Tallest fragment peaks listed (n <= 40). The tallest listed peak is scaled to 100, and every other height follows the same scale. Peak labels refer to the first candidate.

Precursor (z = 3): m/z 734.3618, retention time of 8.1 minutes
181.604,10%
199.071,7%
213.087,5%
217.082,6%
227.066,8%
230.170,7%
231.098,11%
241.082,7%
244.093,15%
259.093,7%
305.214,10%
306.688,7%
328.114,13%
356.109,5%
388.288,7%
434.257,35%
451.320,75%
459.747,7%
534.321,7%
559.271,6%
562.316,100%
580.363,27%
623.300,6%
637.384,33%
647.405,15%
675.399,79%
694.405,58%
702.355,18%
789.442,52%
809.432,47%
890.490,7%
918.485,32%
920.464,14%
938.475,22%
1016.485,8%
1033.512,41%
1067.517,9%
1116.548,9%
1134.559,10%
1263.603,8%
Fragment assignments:
451.320	y1 +K(tmtpro)
580.363	y2 +E
637.384	y3 +G
694.405	y4 +G
809.432	y5 +D
938.475	y6 +E
1067.517	y7 +E
434.257	b1 +(tmtpro)-E
562.316	b2 +Q
675.399	b3 +I
789.442	b4 +N
918.485	b5 +E
1033.512	b6 +D
1134.559	b7 +T
1263.603	b8 +E
920.464	y6-18
1016.485	b6-17
1116.548	b7-18
534.321	a2
647.405	a3
890.490	a5
199.071	int(DT-18)
213.087	int(TE-18)
217.082	int(DT)
231.098	int(TE)
241.082	int(EE-18)
244.093	int(NE)
259.093	int(EE)
305.214	cleaved tag
Match: (tmtpro)-EQINEDTEEDGGEK(tmtpro)
Assignment confidence: near certain
Mods: a TMTpro tag on the N-terminus and a TMTpro tag on K14
Calculated monoisotopic mass: 2200.0628 Da
Precursor error: +0.3 ppm
Intensity explained: 89%
Protein: High mobility group nucleosome-binding domain-containing protein 5 (Hmgn5, Q9JL35)
Protein positions: 99-112
Organism: Mus musculus
Neutral mass: 2200.064 Da
Residues the ladder does not order: none

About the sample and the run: The sample originates from Mus musculus. The study develops a luminescence-based high-throughput assay for GLUT4 translocation and identifies a small-molecule insulin sensitizer that acts through Unc119 proteins, independently of PPAR. Proteomics samples were TMTpro 16-plex labelled, pooled and fractionated, so each run holds a mix of conditions. Reduction, alkylation, SP3 cleanup, trypsin/Lys-C digestion, TMTpro-16plex labelling, pooling, basic pH reverse-phase fractionation (24 fractions, 12 analysed), stage-tip desalting, LC-MS/MS on Orbitrap Eclipse. The sample: multiplex: pooled TMTpro-16plex channels of mixed experimental conditions. Enzyme: trypsin. How were the spectra acquired? On Orbitrap Eclipse, using HCD.